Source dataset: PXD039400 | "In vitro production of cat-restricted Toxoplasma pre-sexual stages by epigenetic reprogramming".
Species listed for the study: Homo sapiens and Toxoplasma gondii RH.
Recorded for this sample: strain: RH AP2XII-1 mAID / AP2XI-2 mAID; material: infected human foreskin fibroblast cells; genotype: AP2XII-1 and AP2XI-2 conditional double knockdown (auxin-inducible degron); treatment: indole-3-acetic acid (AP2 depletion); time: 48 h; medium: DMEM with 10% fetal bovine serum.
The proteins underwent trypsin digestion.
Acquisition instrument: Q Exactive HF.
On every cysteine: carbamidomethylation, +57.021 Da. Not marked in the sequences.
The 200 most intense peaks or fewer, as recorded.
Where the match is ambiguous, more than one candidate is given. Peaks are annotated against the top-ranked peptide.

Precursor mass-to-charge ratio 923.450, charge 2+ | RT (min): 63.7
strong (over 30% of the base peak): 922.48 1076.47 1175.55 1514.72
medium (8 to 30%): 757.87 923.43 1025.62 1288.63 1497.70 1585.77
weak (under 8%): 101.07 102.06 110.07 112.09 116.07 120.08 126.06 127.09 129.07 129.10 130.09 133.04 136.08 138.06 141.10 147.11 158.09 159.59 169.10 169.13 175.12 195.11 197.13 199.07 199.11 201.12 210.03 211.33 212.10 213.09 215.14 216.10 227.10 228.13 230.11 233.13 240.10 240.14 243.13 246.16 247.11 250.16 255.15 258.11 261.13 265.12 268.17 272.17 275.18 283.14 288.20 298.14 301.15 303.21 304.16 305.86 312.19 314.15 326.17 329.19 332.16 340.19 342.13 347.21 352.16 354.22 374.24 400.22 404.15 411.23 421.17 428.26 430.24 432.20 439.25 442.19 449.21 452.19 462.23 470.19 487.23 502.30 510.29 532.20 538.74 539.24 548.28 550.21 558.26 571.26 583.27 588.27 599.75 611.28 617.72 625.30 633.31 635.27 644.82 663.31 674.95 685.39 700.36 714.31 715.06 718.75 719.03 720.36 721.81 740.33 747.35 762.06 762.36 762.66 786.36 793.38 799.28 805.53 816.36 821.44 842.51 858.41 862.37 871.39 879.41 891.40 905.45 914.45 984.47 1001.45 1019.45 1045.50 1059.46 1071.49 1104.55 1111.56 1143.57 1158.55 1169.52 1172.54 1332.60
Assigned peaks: 101.07 -> immonium Q; 102.06 -> immonium E; 110.07 -> immonium H; 112.09 -> immonium R-NH3; 136.08 -> immonium Y; 141.10 -> internal AP-CO; 158.09 -> y1-NH3+; 169.10 -> internal AP; 175.12 -> y1+; 197.13 -> b2-CH4SO+; 199.11 -> internal PE-CO; 215.14 -> internal EI-CO; 227.10 -> internal PE; 230.11 -> internal QE-CO; 233.13 -> a2+; 240.10 -> internal QE-H2O; 243.13 -> internal EI; 246.16 -> y2+; 258.11 -> internal QE; 261.13 -> b2+; 268.17 -> b3-CH4SO+; 298.14 -> internal APE; 304.16 -> a3+; 314.15 -> b3-H2O+; 332.16 -> b3+; 340.19 -> internal PEI; 347.21 -> y3+; 411.23 -> internal LAPE; 439.25 -> internal PEIV; 462.23 -> y4+; 538.74 -> y9++; 558.26 -> b5+; 588.27 -> y10++; 625.30 -> y5+; 644.82 -> y11++; 757.87 -> y13++; 762.36 -> y6+; 793.38 -> y14++; 891.40 -> y7+; 914.45 -> p-H2O++; 1001.45 -> y8-H2O+; 1019.45 -> y8+; 1059.46 -> y9-NH3+; 1076.47 -> y9+; 1175.55 -> y10+; 1288.63 -> y11+; 1497.70 -> y13-NH3+; 1514.72 -> y13+; 1585.77 -> y14+
Putative peptide: M[+15.9949]LAPEIVGQEHYDTAR
Reliability: high
Modified residues: oxidation on M1
Calculated mass: 1844.8727 Da
Intensity explained: 61%
Backbone bonds with an ion: 13 of 15
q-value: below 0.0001
Protein: ATP synthase subunit beta (BN1205_072870, A0A0F7UVN4)
Protein positions: 436-451
Organism: Toxoplasma gondii
Observed mass: 1844.885 Da
Residues the ladder does not order: M1-L2, P4-E5